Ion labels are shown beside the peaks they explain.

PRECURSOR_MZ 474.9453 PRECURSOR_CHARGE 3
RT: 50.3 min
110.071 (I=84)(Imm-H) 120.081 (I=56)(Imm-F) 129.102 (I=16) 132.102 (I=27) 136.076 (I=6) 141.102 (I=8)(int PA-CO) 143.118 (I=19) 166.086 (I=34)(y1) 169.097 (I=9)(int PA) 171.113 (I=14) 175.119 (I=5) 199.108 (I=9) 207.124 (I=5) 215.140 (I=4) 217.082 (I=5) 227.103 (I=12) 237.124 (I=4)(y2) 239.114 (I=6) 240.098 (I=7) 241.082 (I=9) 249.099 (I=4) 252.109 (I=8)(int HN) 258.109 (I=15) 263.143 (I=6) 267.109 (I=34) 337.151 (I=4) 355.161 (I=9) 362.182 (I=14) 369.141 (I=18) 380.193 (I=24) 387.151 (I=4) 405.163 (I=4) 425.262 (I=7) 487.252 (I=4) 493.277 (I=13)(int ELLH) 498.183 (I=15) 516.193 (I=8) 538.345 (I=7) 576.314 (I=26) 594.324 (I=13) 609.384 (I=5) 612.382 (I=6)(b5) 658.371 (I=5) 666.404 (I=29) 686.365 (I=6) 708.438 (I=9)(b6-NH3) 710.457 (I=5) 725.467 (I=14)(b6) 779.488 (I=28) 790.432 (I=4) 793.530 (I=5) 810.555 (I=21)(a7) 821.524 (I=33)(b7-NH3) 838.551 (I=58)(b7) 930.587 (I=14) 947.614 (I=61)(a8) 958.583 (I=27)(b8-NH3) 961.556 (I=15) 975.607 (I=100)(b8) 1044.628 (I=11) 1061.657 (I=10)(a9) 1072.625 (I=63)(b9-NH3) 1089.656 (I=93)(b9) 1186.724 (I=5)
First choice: KVRVELLHNPAF
Confidence in the match: 0.99
Modified residues: none
Molecular formula: C66H107N19O16
Calculated mass: 1421.8143 Da
Error: -0.2 ppm
Cleavages seen: 7 of 11
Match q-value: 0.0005
Protein: Complement C3 (C3, P01024)
Location: 861-872
Organism: Homo sapiens
Measured neutral mass: 1421.814 Da
Residues the ladder does not order: K1-E5

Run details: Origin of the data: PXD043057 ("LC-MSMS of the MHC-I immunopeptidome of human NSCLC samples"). The material is from Homo sapiens. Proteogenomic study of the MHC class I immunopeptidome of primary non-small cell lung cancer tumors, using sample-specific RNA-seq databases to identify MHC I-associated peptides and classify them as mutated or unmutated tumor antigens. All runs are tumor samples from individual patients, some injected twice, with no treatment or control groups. Conditions of this sample: material: lung tumor tissue; clinical group: non-small cell lung carcinoma; extract: MHC class I immunoprecipitation (W6/32), eluted peptides. The peptides were analyzed without enzymatic digestion. Run on orbitrap.